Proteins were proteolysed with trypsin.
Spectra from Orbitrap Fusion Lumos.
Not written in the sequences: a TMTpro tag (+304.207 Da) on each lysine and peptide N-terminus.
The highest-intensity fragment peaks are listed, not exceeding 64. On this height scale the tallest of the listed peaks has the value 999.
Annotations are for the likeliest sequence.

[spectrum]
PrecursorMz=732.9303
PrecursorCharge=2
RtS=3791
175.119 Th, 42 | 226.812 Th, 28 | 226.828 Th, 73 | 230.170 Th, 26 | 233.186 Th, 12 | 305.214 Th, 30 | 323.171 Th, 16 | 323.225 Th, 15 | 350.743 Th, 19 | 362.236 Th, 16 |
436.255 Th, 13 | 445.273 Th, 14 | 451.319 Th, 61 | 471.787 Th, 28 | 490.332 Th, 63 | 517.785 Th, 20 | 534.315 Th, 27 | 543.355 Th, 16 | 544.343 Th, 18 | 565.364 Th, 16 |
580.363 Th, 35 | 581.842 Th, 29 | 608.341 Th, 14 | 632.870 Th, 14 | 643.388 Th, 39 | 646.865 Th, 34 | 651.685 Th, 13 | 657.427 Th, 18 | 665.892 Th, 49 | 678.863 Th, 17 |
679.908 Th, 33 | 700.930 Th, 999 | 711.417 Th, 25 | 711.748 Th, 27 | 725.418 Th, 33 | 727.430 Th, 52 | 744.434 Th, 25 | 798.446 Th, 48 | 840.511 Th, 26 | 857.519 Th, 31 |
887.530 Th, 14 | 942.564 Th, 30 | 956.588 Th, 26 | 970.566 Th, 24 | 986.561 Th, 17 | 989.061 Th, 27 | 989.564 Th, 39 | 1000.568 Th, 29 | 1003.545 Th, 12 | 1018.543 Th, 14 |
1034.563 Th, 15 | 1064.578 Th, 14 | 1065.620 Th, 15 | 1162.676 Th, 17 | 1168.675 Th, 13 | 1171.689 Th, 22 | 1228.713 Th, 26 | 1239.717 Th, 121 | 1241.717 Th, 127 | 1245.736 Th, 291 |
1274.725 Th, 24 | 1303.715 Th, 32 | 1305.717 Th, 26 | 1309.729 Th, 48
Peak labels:
| m/z | ion |
|---|---|
| 175.119 | y1 +R |
| 643.388 | y7 |
| 744.434 | y8 +T |
| 857.519 | y9 +L |
| 956.588 | y10 +V |
| 362.236 | b1 +G |
| 608.341 | b3 +M(+15.99)V |
| 1064.578 | b9 |
| 445.273 | b2-CH4SO |
| 544.343 | b3-CH4SO |
| 657.427 | b4-CH4SO |
| 1000.568 | b9-CH4SO |
| 700.930 | p-CH4SO 2+ |
| 305.214 | tag ion |
Interpretation: GM(+15.99)VLTGGGALLR (90%)
Monoisotopic mass: 1463.8455 Da | Error: +0.4 ppm | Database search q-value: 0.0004 | Precursor neutral mass: 1463.846 Da
Likely also present: RVPETM(+15.99)PPQLFEK (3+), giving y1 451.319, y2 580.363, y3 727.430, y4 840.511, b5 887.530, b6 1034.563, y6 1065.620, y7 1162.676